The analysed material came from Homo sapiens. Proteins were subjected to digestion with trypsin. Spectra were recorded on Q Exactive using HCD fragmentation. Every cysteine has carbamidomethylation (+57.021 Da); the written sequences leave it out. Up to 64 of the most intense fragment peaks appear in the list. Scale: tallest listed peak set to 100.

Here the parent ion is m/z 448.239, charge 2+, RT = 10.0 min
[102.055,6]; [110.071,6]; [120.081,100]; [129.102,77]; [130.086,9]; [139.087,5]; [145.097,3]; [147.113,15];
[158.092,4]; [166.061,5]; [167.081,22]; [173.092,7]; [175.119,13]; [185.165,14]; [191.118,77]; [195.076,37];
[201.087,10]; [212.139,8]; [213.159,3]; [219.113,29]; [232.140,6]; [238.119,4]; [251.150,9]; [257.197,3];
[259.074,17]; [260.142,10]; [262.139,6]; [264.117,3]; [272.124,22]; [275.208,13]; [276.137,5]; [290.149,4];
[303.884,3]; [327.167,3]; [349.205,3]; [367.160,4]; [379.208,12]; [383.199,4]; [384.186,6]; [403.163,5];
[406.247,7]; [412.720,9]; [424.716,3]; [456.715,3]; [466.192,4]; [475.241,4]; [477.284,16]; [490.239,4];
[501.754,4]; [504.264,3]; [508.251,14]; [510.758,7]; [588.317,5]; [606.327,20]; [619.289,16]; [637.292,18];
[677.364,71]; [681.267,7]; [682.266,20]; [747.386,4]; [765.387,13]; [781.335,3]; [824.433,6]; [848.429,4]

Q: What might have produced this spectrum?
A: AFAEAMKK
Est. probability: 99%

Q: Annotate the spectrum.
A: [(102.055, "immonium E"), (120.081, "immonium F"), (129.102, "y1-H2O"), (130.086, "y1-NH3"), (147.113, "y1"), (173.092, "AE-CO internal"), (191.118, "a2"), (201.087, "AE internal"), (219.113, "b2"), (257.197, "y2-H2O"), (260.142, "MK internal"), (272.124, "AEA internal"), (275.208, "y2"), (290.149, "b3"), (403.163, "AEAM internal"), (406.247, "y3"), (412.720, "y7^2+"), (477.284, "y4"), (588.317, "y5-H2O"), (606.327, "y5"), (677.364, "y6"), (824.433, "y7")]

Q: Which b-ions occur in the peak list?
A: b2 and b3.

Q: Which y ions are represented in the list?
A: y1, y2, y3, y4, y5, y6 and y7.

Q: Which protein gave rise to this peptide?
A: Succinate-semialdehyde dehydrogenase, mitochondrial (ALDH5A1, P51649), residues 359 to 366.